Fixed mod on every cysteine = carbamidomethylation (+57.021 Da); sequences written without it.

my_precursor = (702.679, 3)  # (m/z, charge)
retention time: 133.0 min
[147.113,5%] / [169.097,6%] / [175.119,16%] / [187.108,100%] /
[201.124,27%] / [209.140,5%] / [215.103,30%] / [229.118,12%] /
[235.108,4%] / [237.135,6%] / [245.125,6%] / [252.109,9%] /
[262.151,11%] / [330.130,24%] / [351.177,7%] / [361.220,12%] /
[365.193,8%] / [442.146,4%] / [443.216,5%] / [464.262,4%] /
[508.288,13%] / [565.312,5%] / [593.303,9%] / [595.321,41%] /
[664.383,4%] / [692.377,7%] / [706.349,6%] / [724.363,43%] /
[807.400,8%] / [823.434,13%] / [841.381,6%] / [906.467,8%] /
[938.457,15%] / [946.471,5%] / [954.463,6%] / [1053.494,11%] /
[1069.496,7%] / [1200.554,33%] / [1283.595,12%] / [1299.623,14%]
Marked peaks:
mz,ion
175.119,y1
262.151,y2
361.220,y3
508.288,y4
595.321,y5
724.363,y6
823.434,y7
938.457,y8
1053.494,y9
1200.554,y10
1299.623,y11
946.471,y16^2
215.103,b2
330.130,b3
443.216,b4
807.400,b7
906.467,b8
1283.595,b11
245.125,y2-17
706.349,y6-18
187.108,a2
201.124,int(DI-28)
209.140,int(HV-28)
229.118,int(DI)
235.108,int(SF)
237.135,int(HV)
252.109,int(NH)
351.177,int(NHV)
365.193,int(LNH)
464.262,int(LNHV)
Candidate sequences:
* DVDILNHVFDDVESFVSR, 0.99
Modified residues: none
Molecular formula: C93H140N24O32
Matched intensity: 90%
Cleavages seen: 14 of 17
From protein: Epidermal growth factor receptor kinase substrate 8-like protein 1 (Eps8l1, Q8R5F8)
Taxon: Mus musculus
Observed mass: 2105.015 Da
Order not shown by the fragments: D1-V2, L5-H7

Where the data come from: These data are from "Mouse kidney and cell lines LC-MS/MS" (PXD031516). In terms of species, the sample is from Mus musculus. Recorded for this sample: genotype: wild type. Proteins were subjected to digestion with trypsin. The method of fragmentation was HCD.